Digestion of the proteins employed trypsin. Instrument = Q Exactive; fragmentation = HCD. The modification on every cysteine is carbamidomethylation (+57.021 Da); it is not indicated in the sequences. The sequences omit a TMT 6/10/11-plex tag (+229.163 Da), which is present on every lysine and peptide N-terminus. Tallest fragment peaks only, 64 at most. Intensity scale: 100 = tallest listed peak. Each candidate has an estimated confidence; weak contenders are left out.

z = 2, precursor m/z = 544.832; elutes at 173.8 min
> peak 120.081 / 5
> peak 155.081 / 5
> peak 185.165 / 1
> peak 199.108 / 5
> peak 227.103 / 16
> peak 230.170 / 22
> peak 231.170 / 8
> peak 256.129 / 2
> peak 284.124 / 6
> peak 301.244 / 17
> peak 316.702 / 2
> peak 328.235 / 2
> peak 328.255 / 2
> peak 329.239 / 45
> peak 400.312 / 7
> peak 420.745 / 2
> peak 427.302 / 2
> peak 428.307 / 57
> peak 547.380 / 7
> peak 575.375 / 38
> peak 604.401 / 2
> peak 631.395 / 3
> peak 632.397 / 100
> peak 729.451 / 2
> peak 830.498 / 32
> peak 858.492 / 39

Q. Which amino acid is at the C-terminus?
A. Valine, i.e. V.

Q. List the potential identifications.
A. VVFGPELV
Match confidence: very strong, 99%

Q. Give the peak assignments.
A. 231.17 is y2, 329.24 is b1, 428.31 is b2, 575.38 is b3, 632.40 is b4, 729.45 is b5, 858.49 is b6, 301.24 is a1, 400.31 is a2, 547.38 is a3, 604.40 is a4, 830.50 is a6, 155.08 is internal GP, 199.11 is internal PE-CO, 227.10 is internal PE, 284.12 is internal GPE, 120.08 is F immonium, 230.17 is intact tag

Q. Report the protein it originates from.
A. Major vault protein (MVP, Q14764), residues 480 to 487.

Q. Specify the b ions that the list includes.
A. b1, b2, b3, b4, b5 and b6.